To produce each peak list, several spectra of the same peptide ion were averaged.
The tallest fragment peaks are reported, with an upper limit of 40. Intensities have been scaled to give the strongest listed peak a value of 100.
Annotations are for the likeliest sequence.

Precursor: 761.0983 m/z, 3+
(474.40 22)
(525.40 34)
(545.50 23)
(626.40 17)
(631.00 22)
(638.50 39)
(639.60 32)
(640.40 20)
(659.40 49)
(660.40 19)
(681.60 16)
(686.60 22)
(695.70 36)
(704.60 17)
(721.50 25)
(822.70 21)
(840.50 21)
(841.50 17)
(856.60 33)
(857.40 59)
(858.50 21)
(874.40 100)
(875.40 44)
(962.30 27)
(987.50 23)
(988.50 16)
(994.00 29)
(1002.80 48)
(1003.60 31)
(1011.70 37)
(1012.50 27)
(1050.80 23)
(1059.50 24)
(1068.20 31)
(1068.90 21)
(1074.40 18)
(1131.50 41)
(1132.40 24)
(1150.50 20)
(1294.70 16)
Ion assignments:
  474.40 y(4)
  545.50 y(5)
  659.40 y(6)
  874.40 y(8)
  987.50 y(9)
  1074.40 y(10)
  1131.50 y(11)
  525.40 b(5)
  638.50 b(6)
  840.50 b(8)
  1294.70 b(12)
  962.30 b(18)++
  1011.70 b(19)++
  1068.20 b(20)++
  631.00 y(12)-H2O++
  1002.80 b(19)-H2O++
  704.60 b(13)++ or y(19)+++
  721.50 y(13)++ or b(7)-H2O
  822.70 y(15)++ or b(8)-H2O
  660.40 y(6) isotope
  875.40 y(8) isotope
  988.50 y(9) isotope
  1132.40 y(11) isotope
First choice: IGKLILTTYFGSLQSNADVLK
Match confidence: 99%
Not ruled out: -
Molecular formula: C105H173N25O31 | Theoretical neutral mass: 2280.2729 Da | Bond coverage: 13 of 20 | Protein's organism: Schizosaccharomyces pombe | Residues the ladder does not order: I1-I5, Y9-F10, Q14-S15

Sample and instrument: Derived from Schizosaccharomyces pombe. Fragment ions were generated by CID. Fragments were measured at unit resolution, so match them within 0.5 m/z.